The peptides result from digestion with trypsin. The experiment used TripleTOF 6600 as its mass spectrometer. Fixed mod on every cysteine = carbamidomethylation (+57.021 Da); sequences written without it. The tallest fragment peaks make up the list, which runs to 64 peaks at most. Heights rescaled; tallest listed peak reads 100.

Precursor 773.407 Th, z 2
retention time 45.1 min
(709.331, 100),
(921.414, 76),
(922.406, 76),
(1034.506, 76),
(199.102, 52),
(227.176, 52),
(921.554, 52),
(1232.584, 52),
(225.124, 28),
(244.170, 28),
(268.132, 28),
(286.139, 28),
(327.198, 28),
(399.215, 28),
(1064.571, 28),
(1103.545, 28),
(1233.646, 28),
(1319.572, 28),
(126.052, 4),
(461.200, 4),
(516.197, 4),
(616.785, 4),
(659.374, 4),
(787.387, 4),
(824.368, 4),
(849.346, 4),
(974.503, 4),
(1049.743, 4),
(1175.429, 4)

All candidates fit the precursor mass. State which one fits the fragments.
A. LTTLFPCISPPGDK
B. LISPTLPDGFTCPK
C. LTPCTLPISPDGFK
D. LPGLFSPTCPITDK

Selected: B, LISPTLPDGFTCPK. Per candidate, the matched b and y ions number 0 for A, 9 for B, 0 for C and 0 for D.

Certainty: secure
Assigned peaks: 709.33 y(6) | 921.41 y(8) | 922.41 y(8) isotope | 1034.51 y(9) | 227.18 b(2) | 1232.58 y(11) | 244.17 y(2) | 268.13 int(SPT-H2O) | 286.14 int(SPT) | 461.20 y(8)++ | 616.79 y(11)++ | 824.37 y(7)